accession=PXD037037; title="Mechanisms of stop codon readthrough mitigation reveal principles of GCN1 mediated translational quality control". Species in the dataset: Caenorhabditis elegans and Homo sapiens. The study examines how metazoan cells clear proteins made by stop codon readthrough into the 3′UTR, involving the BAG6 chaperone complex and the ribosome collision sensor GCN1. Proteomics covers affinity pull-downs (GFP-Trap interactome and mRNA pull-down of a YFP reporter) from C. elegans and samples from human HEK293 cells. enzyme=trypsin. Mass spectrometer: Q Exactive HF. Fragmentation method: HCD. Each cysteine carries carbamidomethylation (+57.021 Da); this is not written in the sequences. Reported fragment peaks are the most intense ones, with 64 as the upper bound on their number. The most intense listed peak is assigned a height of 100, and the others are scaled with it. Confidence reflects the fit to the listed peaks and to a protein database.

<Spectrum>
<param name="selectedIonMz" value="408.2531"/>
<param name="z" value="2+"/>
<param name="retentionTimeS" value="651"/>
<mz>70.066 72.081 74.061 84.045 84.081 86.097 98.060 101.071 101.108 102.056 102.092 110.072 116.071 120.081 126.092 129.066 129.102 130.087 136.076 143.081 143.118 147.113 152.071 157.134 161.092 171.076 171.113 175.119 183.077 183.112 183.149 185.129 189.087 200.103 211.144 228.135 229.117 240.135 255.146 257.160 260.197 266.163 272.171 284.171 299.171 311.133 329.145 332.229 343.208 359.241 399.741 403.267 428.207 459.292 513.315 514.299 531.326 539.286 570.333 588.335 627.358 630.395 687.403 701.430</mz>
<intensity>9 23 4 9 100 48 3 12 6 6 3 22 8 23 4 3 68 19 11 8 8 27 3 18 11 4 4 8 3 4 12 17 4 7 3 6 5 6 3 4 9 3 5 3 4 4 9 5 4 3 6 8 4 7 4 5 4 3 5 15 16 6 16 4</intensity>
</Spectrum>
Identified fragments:
147.113 → y1+ +K
260.197 → y2+ +I
459.292 → y4+ +AQ
588.335 → y5+ +E
687.403 → y6+ +V
129.102 → y1-H2O+
130.087 → y1-NH3+
211.144 → b2-NH3+
539.286 → b5-NH3+
101.108 → a1+
399.741 → precursor-NH3++
311.133 → EAQ-H2O internal
329.145 → EAQ internal
72.081 → immonium V
84.045 → immonium E-H2O
84.081 → immonium K-NH3
86.097 → immonium L/I
101.071 → immonium Q
102.056 → immonium E
Match: KVEAQIK
Chance of being right: 0.98
Precursor error: +0.5 ppm; Intensity explained: 56%; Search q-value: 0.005; Protein: Reticulon-like protein (ret-1, G5EDI2); Location: 3162-3168; Protein's organism: Caenorhabditis elegans